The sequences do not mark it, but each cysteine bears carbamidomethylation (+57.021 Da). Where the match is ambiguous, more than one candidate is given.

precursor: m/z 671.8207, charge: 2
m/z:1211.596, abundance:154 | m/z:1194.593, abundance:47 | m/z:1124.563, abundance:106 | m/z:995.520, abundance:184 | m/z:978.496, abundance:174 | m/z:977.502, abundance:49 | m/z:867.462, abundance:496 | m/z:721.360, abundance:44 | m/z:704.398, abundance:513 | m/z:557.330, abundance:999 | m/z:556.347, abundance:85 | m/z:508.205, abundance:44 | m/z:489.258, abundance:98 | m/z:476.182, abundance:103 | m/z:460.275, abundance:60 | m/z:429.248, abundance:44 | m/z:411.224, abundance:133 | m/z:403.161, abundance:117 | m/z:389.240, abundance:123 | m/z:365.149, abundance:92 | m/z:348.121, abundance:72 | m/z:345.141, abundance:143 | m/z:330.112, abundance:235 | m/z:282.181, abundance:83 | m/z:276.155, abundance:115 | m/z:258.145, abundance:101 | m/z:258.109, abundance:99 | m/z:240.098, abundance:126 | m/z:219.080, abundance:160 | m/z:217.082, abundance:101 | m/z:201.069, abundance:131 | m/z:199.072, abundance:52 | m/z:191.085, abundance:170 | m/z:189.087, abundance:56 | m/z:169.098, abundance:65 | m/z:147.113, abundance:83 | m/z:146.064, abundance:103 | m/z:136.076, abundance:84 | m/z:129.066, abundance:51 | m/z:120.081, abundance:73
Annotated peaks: 557.330 y5, 704.398 y6, 867.462 y7, 330.112 b3-H2O, 995.520 y8, 978.496 y8-NH3, 191.085 a2, 219.080 b2, 1211.596 y10, 345.141 int SEQ, 411.224 int PALQ(deam), 201.069 b2-H2O, 240.098 int EQ-H2O, 389.240 y3, 276.155 y2, 1124.563 y9, 476.182 b4, 217.082 int SE, 258.145 y2-H2O, 258.109 int EQ, 136.076 imm(Y), 147.113 y1, 282.181 int PAL, 120.081 imm(F), 348.121 b3, 169.098 int PA, 460.275 y4, 189.087 int SE-CO, 199.072 int SE-H2O, 429.248 int FPAL, 508.205 int SEQY
Top candidate: MSEQYFPALQ(deam)K (confidence 99%)
Modifications: deamidation on Q10
Chemical formula: C61H91N13O19S
Error: -0.5 ppm
Bond coverage: 10 of 10
Protein match: Fanconi anemia core complex-associated protein 24 (FAAP24, Q9BTP7)
Precursor neutral mass: 1341.627 Da
Order not shown by the fragments: none

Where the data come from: The sample comes from Homo sapiens. Digestion enzyme: trypsin. Fragmentation type: HCD.